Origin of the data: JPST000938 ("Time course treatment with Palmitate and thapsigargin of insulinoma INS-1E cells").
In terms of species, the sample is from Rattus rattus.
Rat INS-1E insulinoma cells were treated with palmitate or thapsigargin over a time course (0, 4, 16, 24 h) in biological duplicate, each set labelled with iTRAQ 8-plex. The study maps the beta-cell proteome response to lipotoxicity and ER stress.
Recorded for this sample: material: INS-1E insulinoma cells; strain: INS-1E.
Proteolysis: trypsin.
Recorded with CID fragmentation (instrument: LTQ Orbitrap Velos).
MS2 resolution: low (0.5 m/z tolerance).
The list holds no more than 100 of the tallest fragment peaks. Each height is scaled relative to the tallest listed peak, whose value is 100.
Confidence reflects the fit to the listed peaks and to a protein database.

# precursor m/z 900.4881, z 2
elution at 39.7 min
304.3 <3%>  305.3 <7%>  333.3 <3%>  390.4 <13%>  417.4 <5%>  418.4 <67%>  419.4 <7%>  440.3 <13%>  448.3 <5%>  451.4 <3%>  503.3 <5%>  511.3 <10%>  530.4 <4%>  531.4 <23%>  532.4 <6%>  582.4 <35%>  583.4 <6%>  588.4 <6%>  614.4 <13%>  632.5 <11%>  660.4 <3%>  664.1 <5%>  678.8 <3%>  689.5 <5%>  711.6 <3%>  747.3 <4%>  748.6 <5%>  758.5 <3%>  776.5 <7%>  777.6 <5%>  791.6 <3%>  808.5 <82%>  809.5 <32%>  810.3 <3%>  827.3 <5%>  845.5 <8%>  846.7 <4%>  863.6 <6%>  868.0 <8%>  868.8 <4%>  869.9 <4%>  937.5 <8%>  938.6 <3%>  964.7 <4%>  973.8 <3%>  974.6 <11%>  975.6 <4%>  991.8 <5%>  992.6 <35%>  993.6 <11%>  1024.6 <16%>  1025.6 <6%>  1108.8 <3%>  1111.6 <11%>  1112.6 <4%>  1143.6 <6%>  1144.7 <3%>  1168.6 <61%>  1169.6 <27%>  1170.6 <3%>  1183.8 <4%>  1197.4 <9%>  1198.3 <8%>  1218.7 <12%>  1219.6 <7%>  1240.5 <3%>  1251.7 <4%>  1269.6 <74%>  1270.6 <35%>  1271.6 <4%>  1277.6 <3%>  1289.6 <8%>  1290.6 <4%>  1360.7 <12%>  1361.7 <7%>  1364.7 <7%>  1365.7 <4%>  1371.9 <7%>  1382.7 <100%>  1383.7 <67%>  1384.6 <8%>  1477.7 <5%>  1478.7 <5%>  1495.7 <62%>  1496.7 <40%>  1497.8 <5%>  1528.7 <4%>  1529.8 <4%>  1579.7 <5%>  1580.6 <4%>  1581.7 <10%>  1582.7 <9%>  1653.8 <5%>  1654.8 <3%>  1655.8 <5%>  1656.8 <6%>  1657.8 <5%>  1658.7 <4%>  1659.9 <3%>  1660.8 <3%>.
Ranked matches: {"(+304.21)-ILTGSSEPEAAPAPR": "99%"}
Calculated monoisotopic mass: 1798.9732 Da; Precursor error: -6.4 ppm; Intensity explained: 71%; Bond coverage: 10 of 14; Protein match: ProSAAS (Pcsk1n, Q9QXU9); Protein positions: 202-216; Observed mass: 1798.962 Da; Order not shown by the fragments: P8-E9, P12-R15
Explained peaks: 440.3 (y_4) | 511.3 (y_5) | 582.4 (y_6) | 808.5 (y_8) | 937.5 (y_9) | 1024.6 (y_10) | 1111.6 (y_11) | 1168.6 (y_12) | 1269.6 (y_13) | 1382.7 (y_14) | 418.4 (b_1) | 531.4 (b_2) | 632.5 (b_3) | 689.5 (b_4) | 776.5 (b_5) | 863.6 (b_6) | 992.6 (b_7) | 1218.7 (b_9) | 1360.7 (b_11) | 1251.7 (y_13-H2O) | 1364.7 (y_14-H2O) | 614.4 (b_3-H2O) | 758.5 (b_5-H2O) | 845.5 (b_6-H2O) | 974.6 (b_7-H2O) | 390.4 (a_1) | 748.6 (a_5) | 419.4 (b_1 iso1) | 532.4 (b_2 iso1) | 583.4 (y_6 iso1) | 809.5 (y_8 iso1) | 846.7 (b_6-H2O iso1) | 938.6 (y_9 iso1) | 975.6 (b_7-H2O iso1) | 993.6 (b_7 iso1) | 1025.6 (y_10 iso1) | 1112.6 (y_11 iso1) | 1169.6 (y_12 iso1) | 1219.6 (b_9 iso1) | 1270.6 (y_13 iso1) | 1361.7 (b_11 iso1) | 1383.7 (y_14 iso1)